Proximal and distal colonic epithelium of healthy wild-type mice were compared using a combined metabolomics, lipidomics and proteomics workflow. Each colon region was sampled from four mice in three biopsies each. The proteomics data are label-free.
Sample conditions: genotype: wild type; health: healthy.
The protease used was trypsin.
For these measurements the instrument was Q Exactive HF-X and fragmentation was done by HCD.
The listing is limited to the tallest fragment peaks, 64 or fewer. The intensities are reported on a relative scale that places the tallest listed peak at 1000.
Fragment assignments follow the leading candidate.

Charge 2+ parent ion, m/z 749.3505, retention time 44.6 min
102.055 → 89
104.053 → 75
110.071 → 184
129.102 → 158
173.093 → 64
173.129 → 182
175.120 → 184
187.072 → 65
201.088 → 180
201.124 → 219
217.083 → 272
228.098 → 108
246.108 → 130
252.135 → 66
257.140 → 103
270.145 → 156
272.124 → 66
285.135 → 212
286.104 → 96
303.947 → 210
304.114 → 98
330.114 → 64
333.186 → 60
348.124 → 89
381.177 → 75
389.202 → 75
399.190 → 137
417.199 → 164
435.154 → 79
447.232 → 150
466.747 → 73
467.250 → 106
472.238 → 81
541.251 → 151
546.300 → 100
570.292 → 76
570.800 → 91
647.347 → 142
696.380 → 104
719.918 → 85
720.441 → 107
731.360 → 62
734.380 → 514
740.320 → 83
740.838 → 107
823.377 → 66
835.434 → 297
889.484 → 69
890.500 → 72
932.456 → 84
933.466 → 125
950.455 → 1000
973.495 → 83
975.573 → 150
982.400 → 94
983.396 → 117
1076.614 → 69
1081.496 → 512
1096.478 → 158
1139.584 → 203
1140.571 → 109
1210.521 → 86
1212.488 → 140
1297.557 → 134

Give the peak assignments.
102.055 = imm. E, 104.053 = imm. M, 173.129 = a2, 175.120 = y1, 201.124 = b2, 217.083 = int SE, 270.145 = b3-H2O, 286.104 = int SSE-H2O, 304.114 = int SSE, 330.114 = int SEM-H2O, 333.186 = y3, 348.124 = int SEM, 389.202 = a4, 399.190 = b4-H2O, 417.199 = b4, 435.154 = int SSEM, 447.232 = y4, 541.251 = y10^2, 546.300 = y5, 647.347 = y6, 734.380 = y7, 740.838 = p-NH3^2, 835.434 = y8, 950.455 = y9, 1081.496 = y10

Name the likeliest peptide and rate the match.
LSSEMN[+0.9840]TSTVNSAR
Est. probability: 99%

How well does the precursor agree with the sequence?
By calculation the m/z is 749.3461, which means an error of +5.8 ppm.

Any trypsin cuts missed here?
No missed sites.

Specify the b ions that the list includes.
b2 and b4.